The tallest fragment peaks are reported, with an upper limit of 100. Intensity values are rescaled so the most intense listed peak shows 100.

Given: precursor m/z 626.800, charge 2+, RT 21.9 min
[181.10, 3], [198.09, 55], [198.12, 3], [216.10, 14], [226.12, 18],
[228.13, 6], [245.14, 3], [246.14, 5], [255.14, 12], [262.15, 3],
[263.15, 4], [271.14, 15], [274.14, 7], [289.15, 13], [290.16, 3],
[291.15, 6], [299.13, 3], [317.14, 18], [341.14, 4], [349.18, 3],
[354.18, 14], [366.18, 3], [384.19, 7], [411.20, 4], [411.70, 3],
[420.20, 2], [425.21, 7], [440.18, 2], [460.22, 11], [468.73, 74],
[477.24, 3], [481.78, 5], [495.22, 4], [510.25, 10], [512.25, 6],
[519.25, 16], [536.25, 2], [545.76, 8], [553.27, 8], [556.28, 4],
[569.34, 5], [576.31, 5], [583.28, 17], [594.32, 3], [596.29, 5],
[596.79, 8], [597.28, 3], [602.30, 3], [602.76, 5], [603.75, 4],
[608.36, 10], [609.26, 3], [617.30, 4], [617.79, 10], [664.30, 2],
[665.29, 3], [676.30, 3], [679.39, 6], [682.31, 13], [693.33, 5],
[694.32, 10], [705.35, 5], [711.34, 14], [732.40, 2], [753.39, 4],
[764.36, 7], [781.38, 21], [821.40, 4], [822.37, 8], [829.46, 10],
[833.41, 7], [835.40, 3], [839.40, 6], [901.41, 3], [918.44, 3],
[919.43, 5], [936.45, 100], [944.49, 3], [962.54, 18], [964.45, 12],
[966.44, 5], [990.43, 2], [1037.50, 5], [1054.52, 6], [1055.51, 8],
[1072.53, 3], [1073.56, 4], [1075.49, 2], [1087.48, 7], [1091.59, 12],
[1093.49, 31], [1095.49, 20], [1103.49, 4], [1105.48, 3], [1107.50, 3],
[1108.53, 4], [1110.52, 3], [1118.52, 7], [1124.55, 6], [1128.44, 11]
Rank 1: (carb)-TATPQQAQEVH - confident, 99%
Formula: C51H81N17O20
Matched intensity: 57%
Protein match: Triosephosphate isomerase (TPI1, P60174)
Residues: 176-186
Observed mass: 1251.585 Da
Residues the ladder does not order: V10-H11
Annotated peaks: 198.09 (b2-H2O) | 198.12 (int. PQ-CO) | 216.10 (b2) | 226.12 (int. PQ) | 255.14 (y2) | 289.15 (a3) | 299.13 (b3-H2O) | 317.14 (b3) | 354.18 (int. PQQ) | 366.18 (y3-H2O) | 384.19 (y3) | 411.20 (y7-H2O^2) | 420.20 (y7^2) | 425.21 (int. PQQA) | 460.22 (y8-NH3^2) | 468.73 (y8^2) | 495.22 (y4-NH3) | 510.25 (y9-H2O^2) | 512.25 (y4) | 519.25 (y9^2) | 545.76 (y10-H2O^2) | 553.27 (int. PQQAQ) | 583.28 (y5) | 617.79 (prec-H2O^2) | 682.31 (int. PQQAQE) | 693.33 (y6-H2O) | 694.32 (y6-NH3) | 711.34 (y6) | 822.37 (y7-NH3) | 839.40 (y7) | 918.44 (y8-H2O) | 919.43 (y8-NH3) | 936.45 (y8) | 1037.50 (y9) | 1108.53 (y10)

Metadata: Sample from Homo sapiens. Sample details: strain: BT-474; material: cultured breast cancer cells; extract: full proteome, hydrophilic strong anion exchange fractionation; fraction: 8. How were the ions fragmented? By HCD.